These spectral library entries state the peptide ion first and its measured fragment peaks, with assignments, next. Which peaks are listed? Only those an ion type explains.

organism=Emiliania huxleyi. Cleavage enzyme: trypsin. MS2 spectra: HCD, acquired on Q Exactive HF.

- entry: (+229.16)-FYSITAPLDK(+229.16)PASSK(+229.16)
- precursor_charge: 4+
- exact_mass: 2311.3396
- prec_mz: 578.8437
       M/Z   Relative Annotation
================================
   230.170       1.00  whole tag
   627.334       0.57         b3
   538.348       0.31     y6(2+)
   376.276       0.25         y1
   183.149       0.23 internal PL-CO
   718.430       0.23         y5
   550.340       0.20         y3
   540.302       0.20         b2
   377.239       0.16         b1
   700.930       0.14     y9(2+)
   609.324       0.14     b3-H2O
   823.455       0.12     b5-H2O
   621.377       0.12         y4
   463.308       0.11         y2
   141.102       0.11 internal AP-CO
   326.171       0.10 internal PLD
   136.076       0.09      Imm-Y
   473.293       0.09 internal DK(+229.16)
   595.861       0.08     y7(2+)
   211.144       0.07 internal PL
   169.097       0.07 internal AP
   740.419       0.06         b4
   586.377       0.06 internal LDK(+229.16)
   683.430       0.06 internal PLDK(+229.16)
   120.081       0.06      Imm-F
   599.339       0.06         a3
   349.244       0.05         a1
   712.424       0.04         a4
   512.306       0.04         a2
   841.466       0.04         b5
   722.408       0.04     b4-H2O
   359.719       0.04     y5(2+)
   652.404       0.03     y8(2+)
   350.713       0.03 y5-H2O(2+)
   700.420       0.02     y5-H2O
Probability correct: 0.99

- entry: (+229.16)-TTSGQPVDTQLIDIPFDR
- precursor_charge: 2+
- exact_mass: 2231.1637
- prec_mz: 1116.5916
       M/Z   Relative Annotation
================================
   647.352       1.00         y5
   175.119       0.79         y1
   230.170       0.75  whole tag
   704.379       0.37         b5
   534.268       0.36         y4
   217.134       0.22 internal PF-CO
   331.218       0.21         b1
   303.223       0.20         a1
   676.383       0.20         a5
   576.320       0.19         b4
   519.298       0.17         b3
   432.266       0.16         b2
   360.156       0.14 internal PFD
  1015.523       0.14         b8
   312.156       0.11 internal PVD
   158.093       0.08     y1-NH3
   245.129       0.07 internal PF
   230.114       0.07 internal TQ
   517.240       0.06     y4-NH3
   112.087       0.06  Imm-R-NH3
   212.103       0.06 internal TQ-H2O
   120.081       0.06      Imm-F
   273.120       0.06     y2-NH3
   630.324       0.06     y5-NH3
   501.288       0.05     b3-H2O
   414.255       0.05     b2-H2O
   900.497       0.05         b7
   629.342       0.04     y5-H2O
   183.149       0.04 internal IP-CO
   211.144       0.03 internal IP
Probability correct: 0.99

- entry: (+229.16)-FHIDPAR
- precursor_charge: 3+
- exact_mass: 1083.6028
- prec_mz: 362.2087
       M/Z   Relative Annotation
================================
   230.170       1.00  whole tag
   110.072       0.79      Imm-H
   175.119       0.61         y1
   343.209       0.56         y3
   377.239       0.43         b1
   349.244       0.23         a1
   514.298       0.20         b2
   486.303       0.13         a2
   120.081       0.11      Imm-F
   158.093       0.10     y1-NH3
   169.097       0.07 internal PA
   326.182       0.06     y3-NH3
   141.102       0.06 internal PA-CO
   246.156       0.05         y2
   325.198       0.05     y3-H2O
   257.653       0.04     b2(2+)
   229.130       0.04     y2-NH3
   112.087       0.03  Imm-R-NH3
   371.708       0.03     b4(2+)
   172.108       0.03     y3(2+)
   157.108       0.02     y1-H2O
   458.236       0.02         y4
Probability correct: 0.99